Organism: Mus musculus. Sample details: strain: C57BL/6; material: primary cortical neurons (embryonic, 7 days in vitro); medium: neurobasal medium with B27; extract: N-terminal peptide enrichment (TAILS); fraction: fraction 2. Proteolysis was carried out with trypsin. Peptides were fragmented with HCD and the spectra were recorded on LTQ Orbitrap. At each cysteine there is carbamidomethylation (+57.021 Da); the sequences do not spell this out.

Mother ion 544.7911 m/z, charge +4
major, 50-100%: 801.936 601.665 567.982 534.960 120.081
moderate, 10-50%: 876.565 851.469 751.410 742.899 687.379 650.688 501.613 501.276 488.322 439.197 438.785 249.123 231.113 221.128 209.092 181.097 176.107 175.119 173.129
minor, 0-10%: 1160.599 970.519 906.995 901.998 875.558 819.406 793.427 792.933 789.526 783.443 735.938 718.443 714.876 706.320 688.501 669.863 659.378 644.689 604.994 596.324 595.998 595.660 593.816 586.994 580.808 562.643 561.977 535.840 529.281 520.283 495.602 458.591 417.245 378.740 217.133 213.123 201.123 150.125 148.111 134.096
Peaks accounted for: 175.119 is y1 +R, 417.245 is y3 +IE, 706.320 is y5 +CE, 819.406 is y6 +L, 1160.599 is y9 +GQK(me2), 580.808 is y9 2+, 687.379 is y11 2+ +GK(me2), 458.591 is y11 3+, 751.410 is y12 2+ +Q, 501.276 is y12 3+, 801.936 is y13 2+ +T, 534.960 is y13 3+, 851.469 is y14 2+ +V, 567.982 is y14 3+, 901.998 is y15 2+ +T, 601.665 is y15 3+, 650.688 is y16 3+ +F, 742.899 is y12-NH3 2+, 792.933 is y13-H2O 2+, 793.427 is y13-NH3 2+, 209.092 is b2-H2O, 173.129 is internal TV-CO, 201.123 is internal TV, 221.128 is internal FT-CO, 231.113 is internal FT-H2O, 249.123 is internal FT, 120.081 is Imm-F, 501.613 is y12 3+ isotope
Interpretation: EPFTVTQGK(me2)GQK(me2)LCEIER
Assignment confidence: very likely
Next best: none in contention
Molecular formula: C95H158N26O30S
Precursor error: -0.2 ppm
Matched intensity: 71%
From protein: Protein DEK (Dek, Q7TNV0)
Residues: 80-97
Order taken from the database: E1-P2, G8-K9, G10-K12, C14-E15, I16-E17